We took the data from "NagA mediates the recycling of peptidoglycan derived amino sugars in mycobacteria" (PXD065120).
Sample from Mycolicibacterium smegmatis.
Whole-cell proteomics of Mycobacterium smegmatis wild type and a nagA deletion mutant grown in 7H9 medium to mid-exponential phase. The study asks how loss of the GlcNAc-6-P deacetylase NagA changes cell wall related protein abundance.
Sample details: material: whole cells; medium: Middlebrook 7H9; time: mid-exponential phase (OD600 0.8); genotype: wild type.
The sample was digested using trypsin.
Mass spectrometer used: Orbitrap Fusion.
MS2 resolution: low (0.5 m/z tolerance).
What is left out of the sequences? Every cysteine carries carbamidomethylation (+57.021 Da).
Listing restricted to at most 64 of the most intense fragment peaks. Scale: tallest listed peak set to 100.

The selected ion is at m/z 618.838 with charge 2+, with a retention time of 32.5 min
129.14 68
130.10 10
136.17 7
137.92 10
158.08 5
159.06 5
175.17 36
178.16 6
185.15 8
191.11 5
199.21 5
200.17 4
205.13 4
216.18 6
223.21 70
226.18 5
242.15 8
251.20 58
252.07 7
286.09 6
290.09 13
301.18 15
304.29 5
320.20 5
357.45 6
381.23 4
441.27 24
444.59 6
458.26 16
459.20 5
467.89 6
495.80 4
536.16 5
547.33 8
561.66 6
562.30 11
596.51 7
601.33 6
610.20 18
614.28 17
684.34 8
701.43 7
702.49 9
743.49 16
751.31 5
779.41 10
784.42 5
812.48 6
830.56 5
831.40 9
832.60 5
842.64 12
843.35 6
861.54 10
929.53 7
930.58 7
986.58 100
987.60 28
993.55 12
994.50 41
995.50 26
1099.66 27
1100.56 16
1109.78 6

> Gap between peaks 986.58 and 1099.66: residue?
The match is leucine or isoleucine (L/I): gap 113.08, residue mass 113.08.

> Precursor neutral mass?
First m/z − 1.00728, then × 2: 1235.661 Da.

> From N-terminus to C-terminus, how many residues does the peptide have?
It has 12 residues.

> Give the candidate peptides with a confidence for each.
HLGSVEGVPSVR (very strong, 99%)

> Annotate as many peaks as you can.
158.08: y1-NH3
175.17: y1
223.21: a2
251.20: b2
290.09: b3-H2O
441.27: y4-NH3
458.26: y4
459.20: y4 13C
610.20: precursor-H2O++
614.28: y6
743.49: y7
779.41: b8
842.64: y8
929.53: y9
986.58: y10
987.60: y10 13C
1099.66: y11
1100.56: y11 13C

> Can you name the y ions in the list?
y1, y4, y6, y7, y8, y9, y10 and y11.

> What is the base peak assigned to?
m/z 986.58 corresponds to y10, i.e. the last 10 residues (GSVEGVPSVR), charge 1+.

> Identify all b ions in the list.
b2 and b8.